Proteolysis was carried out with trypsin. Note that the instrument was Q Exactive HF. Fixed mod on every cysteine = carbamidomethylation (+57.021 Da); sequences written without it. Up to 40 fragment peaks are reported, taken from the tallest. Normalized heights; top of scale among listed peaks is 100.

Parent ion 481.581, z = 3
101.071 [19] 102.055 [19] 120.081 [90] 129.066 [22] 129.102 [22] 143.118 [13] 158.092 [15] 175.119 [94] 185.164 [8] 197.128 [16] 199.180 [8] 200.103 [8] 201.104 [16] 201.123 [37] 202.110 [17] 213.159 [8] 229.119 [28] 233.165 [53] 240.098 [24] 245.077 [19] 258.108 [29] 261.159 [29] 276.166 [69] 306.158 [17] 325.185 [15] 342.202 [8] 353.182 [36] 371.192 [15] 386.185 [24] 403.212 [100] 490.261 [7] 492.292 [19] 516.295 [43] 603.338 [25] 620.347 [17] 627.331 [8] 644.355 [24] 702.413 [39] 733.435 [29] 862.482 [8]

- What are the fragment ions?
  m/z 403.21: y3
m/z 175.12: y1
m/z 516.30: y4
m/z 201.12: internal ID-CO
m/z 353.18: b3-H2O
m/z 258.11: b2
m/z 229.12: internal ID
m/z 240.10: b2-H2O
m/z 644.36: y5
m/z 386.19: y3-NH3
m/z 245.08: internal DE
m/z 102.06: a1
m/z 101.07: immonium Q
m/z 306.16: y2
m/z 202.11: y3++
m/z 158.09: y1-NH3
m/z 371.19: b3
m/z 342.20: internal IID
m/z 200.10: internal AQ
m/z 627.33: y5-NH3

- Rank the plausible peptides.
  {"EQIIDEAQLPMR": 0.99}

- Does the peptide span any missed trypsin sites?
  It has none.

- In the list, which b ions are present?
  b2 and b3.

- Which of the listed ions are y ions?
  y1, y2, y3, y4 and y5.